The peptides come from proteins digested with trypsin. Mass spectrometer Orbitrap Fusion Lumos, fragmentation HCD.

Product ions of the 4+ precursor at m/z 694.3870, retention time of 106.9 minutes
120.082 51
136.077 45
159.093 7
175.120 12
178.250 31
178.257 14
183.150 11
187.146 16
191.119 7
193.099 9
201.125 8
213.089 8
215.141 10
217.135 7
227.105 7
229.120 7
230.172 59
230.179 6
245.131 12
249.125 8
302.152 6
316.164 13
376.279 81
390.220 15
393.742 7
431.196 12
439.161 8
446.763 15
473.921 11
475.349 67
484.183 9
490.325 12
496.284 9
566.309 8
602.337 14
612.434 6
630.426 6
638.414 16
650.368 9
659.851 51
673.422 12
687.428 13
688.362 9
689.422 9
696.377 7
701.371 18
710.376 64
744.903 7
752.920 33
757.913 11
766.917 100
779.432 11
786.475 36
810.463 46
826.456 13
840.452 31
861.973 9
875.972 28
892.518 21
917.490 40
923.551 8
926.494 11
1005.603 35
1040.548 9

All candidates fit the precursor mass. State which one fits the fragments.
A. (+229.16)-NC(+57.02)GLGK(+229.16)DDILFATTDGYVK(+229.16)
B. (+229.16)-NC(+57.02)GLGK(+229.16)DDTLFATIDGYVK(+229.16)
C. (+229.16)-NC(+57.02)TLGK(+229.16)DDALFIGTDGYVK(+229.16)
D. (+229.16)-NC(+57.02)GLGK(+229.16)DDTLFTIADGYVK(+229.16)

B, which is (+229.16)-NC(+57.02)GLGK(+229.16)DDTLFATIDGYVK(+229.16). Compare the matched b and y ions: 7 for A, 13 for B, 5 for C and 10 for D.

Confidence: 99%
Ion assignments: 376.279: y1, 475.349: y2, 638.414: y3, 810.463: y5, 923.551: y6, 602.337: b7^2, 659.851: b8^2, 710.376: b9^2, 766.917: b10^2, 840.452: b11^2, 875.972: b12^2, 926.494: b13^2, 1040.548: b15^2, 701.371: b9-H2O^2, 757.913: b10-H2O^2, 917.490: b13-H2O^2, 187.146: internal-TL-CO, 201.125: internal-ID-CO, 215.141: internal-TL, 229.120: internal-ID, 120.082: F immonium, 136.077: Y immonium, 230.172: intact tag